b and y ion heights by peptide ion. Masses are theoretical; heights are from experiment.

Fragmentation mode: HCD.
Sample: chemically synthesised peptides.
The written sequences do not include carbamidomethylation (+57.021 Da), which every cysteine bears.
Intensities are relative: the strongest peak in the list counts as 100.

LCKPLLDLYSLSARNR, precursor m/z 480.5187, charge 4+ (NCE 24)
274.12 11 b2, 302.17 1 y5++, 306.68 3 b5++, 322.84 3 y8+++, 358.71 3 y6++, 360.54 5 y9+++, 363.22 13 b6++, 398.88 2 y10+++, 402.23 35 y7++, 420.74 19 b7++,
436.57 4 y11+++, 474.27 1 y12+++, 477.28 12 b8++, 483.76 100 y8++, 499.27 1 b4, 506.62 5 y13+++, 540.30 43 y9++, 544.30 1 b14+++, 549.32 47 y14+++, 558.81 1 b9++,
597.81 92 y10++, 602.66 89 y15+++, 603.33 46 y5, 612.35 7 b5, 654.36 13 y11++, 710.90 1 y12++, 725.44 4 b6, 759.43 27 y13++, 840.46 9 b7, 953.55 2 b8

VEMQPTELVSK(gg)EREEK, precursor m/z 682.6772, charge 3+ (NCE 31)
147.11 5 y1, 229.12 32 b2, 276.16 1 y2, 360.16 3 b3, 488.22 2 b4, 510.26 1 y7++, 561.30 4 y4, 616.34 3 y9++, 680.86 3 y10++, 690.34 4 y5,
731.38 6 y11++, 779.91 100 y12++, 843.94 9 y13++, 909.46 30 y14++, 932.48 4 y6, 973.98 9 y15++, 1019.51 16 y7, 1118.58 8 y8, 1231.66 4 y9, 1558.81 3 y12

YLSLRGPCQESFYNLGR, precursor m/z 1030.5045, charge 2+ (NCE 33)
175.12 100 y1, 633.37 100 b5, 856.43 100 y7, 1204.58 50 b10, 1427.64 100 y12

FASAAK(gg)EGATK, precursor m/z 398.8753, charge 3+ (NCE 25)
147.11 43 y1, 219.11 77 b2, 248.16 27 y2, 306.14 10 b3, 319.20 9 y3, 374.20 48 y6++, 376.22 68 y4, 409.72 53 y7++, 445.24 35 y8++, 488.76 100 y9++,
505.26 95 y5, 524.28 36 y10++, 690.36 9 b6, 747.40 35 y6, 818.44 61 y7, 889.47 14 y8